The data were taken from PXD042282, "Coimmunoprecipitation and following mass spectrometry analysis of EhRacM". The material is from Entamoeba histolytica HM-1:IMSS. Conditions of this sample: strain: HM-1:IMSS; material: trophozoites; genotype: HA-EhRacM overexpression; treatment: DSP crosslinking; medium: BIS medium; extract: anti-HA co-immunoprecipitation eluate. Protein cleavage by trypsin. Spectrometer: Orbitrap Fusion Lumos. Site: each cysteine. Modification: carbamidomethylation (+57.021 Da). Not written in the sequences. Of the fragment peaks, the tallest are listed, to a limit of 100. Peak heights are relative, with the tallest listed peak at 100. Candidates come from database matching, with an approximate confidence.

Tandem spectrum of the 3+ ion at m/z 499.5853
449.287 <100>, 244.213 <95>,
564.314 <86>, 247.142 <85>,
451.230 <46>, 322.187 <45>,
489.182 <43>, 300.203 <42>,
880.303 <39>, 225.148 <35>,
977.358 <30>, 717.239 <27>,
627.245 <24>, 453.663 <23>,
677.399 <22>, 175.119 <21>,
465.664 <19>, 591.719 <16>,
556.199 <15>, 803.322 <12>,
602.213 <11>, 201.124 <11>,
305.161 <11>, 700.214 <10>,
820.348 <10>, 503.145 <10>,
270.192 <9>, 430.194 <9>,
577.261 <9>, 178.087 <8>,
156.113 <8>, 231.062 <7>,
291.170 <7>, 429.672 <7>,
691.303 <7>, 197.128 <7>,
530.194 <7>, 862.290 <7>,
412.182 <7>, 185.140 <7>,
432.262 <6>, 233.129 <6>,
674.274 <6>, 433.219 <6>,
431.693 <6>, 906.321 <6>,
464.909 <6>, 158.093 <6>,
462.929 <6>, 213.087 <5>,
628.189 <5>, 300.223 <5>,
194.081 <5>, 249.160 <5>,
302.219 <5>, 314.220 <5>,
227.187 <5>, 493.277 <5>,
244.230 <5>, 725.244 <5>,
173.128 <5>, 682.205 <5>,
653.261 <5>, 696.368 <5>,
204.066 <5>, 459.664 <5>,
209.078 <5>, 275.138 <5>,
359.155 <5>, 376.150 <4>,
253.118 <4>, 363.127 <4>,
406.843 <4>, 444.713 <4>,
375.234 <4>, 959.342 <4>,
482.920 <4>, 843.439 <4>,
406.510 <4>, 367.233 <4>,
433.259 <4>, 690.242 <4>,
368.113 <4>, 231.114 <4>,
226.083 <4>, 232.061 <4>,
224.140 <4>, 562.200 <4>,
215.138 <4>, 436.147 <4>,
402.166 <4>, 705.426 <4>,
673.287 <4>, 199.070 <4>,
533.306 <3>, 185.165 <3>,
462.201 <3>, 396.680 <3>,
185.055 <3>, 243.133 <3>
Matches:
1) DDKAFNELIEFR 99%
Error: +2.2 ppm
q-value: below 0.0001
Protein match: Nuclease domain containing protein (EHI_101240, C4M8B5)
Position in protein: 375-386
Protein's organism: Entamoeba histolytica
Residues whose order the peaks leave open: none
Fragment annotation: 158.093 = y1-NH3, 175.119 = y1, 231.062 = b2, 305.161 = y2-NH3, 322.187 = y2, 359.155 = b3, 402.166 = b7-NH3^2, 412.182 = b4-H2O, 430.194 = b4, 433.219 = y3-H2O, 451.230 = y3, 462.201 = int AFNE, 564.314 = y4, 577.261 = b5, 673.287 = b6-H2O, 674.274 = b6-NH3, 677.399 = y5, 691.303 = b6, 803.322 = b7-NH3, 820.348 = b7